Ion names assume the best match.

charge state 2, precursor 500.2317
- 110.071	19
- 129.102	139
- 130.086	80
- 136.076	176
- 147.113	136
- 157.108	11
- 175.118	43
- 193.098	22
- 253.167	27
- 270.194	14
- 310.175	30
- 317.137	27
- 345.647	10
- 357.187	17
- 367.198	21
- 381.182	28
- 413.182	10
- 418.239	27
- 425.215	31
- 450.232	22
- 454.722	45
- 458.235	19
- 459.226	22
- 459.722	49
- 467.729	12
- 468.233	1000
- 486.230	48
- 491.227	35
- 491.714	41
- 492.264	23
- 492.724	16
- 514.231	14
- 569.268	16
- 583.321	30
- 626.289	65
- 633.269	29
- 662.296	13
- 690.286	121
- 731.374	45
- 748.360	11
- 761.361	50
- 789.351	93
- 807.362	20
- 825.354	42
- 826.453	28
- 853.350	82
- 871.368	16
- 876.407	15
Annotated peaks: y1 (147.113), y2 (310.175), y3 (367.198), y4 (514.231), b3 (357.187), b4 (486.230), b5 (633.269), b5(2+) (317.137), b6 (690.286), b6(2+) (345.647), b7 (853.350), y1-H2O (129.102), y1-NH3 (130.086), y4-CH4SO (450.232), y7-H2O (825.354), b5-CH4SO (569.268), b6-CH4SO (626.289), b7-CH4SO (789.351), a4 (458.235), a6 (662.296), parent-CH4SO(2+) (468.233), parent-H2O(2+) (491.227), parent-NH3(2+) (491.714), Y immonium (136.076)
Interpretation: RAEEM[Oxidation]GYK
Chance of being right: 0.99
Mods: oxidation on M5; Theoretical neutral mass: 998.4491 Da; Matched intensity: 79%; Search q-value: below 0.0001; Source protein: (S)-2-hydroxy-acid oxidase (hao1, A0A8D3AX35); Protein positions: 151-158; Observed mass: 998.449 Da; Order taken from the database: R1-E3

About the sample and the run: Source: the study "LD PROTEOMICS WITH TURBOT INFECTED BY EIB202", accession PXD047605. The sample is from Scophthalmus maximus. The sample: material: liver lipid droplets; time: 48 hours post-injection; treatment: PBS injection (control). The protease here was trypsin. Setup: Q Exactive HF, HCD.